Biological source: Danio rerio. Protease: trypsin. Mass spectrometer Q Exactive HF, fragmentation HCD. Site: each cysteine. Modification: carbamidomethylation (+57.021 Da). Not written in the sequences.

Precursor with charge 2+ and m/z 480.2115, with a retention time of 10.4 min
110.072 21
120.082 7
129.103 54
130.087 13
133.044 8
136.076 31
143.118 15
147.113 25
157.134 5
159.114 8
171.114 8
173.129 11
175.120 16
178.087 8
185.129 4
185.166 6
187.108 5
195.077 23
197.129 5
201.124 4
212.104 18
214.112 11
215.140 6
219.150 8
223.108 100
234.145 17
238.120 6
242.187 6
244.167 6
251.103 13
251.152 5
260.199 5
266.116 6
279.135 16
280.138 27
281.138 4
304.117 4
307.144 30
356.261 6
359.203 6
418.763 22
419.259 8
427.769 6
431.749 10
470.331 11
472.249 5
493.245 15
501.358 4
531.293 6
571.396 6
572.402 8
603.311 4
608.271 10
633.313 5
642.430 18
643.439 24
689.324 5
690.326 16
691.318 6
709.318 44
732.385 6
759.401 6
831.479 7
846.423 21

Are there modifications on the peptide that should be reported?
Negative.

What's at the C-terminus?
K, lysine.

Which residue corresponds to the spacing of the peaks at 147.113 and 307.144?
The residue mass of cysteine (C) with carbamidomethylation is 160.031, which matches the gap of 160.031.

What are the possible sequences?
SYTDSVCK
Reliability: very high, 99%

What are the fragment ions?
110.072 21 unknown
120.082 7 unknown
129.103 54 y1-H2O
130.087 13 y1-NH3
133.044 8 imm. C(cam)
136.076 31 imm. Y
143.118 15 unknown
147.113 25 y1
157.134 5 unknown
159.114 8 unknown
171.114 8 unknown
173.129 11 unknown
175.120 16 unknown
178.087 8 unknown
185.129 4 unknown
185.166 6 unknown
187.108 5 unknown
195.077 23 unknown
197.129 5 unknown
201.124 4 unknown
212.104 18 unknown
214.112 11 unknown
215.140 6 unknown
219.150 8 unknown
223.108 100 a2
234.145 17 unknown
238.120 6 y4-H2O++
242.187 6 unknown
244.167 6 unknown
251.103 13 b2
251.152 5 unknown
260.199 5 unknown
266.116 6 unknown
279.135 16 unknown
280.138 27 unknown
281.138 4 unknown
304.117 4 int. TDS
307.144 30 y2
356.261 6 unknown
359.203 6 unknown
418.763 22 unknown
419.259 8 unknown
427.769 6 unknown
431.749 10 unknown
470.331 11 unknown
472.249 5 unknown
493.245 15 y4
501.358 4 unknown
531.293 6 unknown
571.396 6 unknown
572.402 8 unknown
603.311 4 unknown
608.271 10 y5
633.313 5 unknown
642.430 18 unknown
643.439 24 unknown
689.324 5 unknown
690.326 16 unknown
691.318 6 unknown
709.318 44 y6
732.385 6 unknown
759.401 6 unknown
831.479 7 unknown
846.423 21 unknown